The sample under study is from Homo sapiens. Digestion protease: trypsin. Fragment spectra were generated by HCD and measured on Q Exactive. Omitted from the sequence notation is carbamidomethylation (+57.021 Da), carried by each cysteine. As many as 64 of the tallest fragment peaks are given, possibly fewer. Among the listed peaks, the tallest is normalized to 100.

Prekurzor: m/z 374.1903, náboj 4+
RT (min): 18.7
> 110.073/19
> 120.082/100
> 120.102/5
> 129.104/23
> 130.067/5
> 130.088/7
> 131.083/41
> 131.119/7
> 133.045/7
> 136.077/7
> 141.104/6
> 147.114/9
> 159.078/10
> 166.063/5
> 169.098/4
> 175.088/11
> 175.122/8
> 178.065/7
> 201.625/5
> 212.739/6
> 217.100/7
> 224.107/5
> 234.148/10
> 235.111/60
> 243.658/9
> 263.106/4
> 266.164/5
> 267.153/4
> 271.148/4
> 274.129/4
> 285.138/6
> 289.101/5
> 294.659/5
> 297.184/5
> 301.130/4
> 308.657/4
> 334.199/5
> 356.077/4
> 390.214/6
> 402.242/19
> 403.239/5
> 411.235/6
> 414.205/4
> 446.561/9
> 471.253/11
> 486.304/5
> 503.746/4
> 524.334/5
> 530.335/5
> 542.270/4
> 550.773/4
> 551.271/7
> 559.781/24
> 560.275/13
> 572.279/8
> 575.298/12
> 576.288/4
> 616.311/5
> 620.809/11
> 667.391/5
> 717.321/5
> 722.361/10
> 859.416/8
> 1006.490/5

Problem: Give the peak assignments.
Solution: 110.07 (Imm-H), 120.08 (Imm-F), 129.10 (y1-H2O+), 130.09 (y1-NH3+), 131.08 (int(AS-CO)), 133.05 (Imm-C(cam)), 136.08 (Imm-Y), 141.10 (int(PA-CO)), 147.11 (y1+), 159.08 (int(AS)), 169.10 (int(PA)), 201.63 (y4++), 234.15 (y2+), 235.11 (a2+), 263.11 (b2+), 266.16 (int(HK)), 289.10 (int(CQ)), 334.20 (y6++), 402.24 (y4+), 471.25 (y8-NH3++), 530.34 (y5+), 550.77 (y9-H2O++), 551.27 (y9-NH3++), 559.78 (y9++), 616.31 (y10++), 667.39 (y6+)

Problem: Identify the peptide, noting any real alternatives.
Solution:
1. DFLCQYHKPASK, very strong, 99%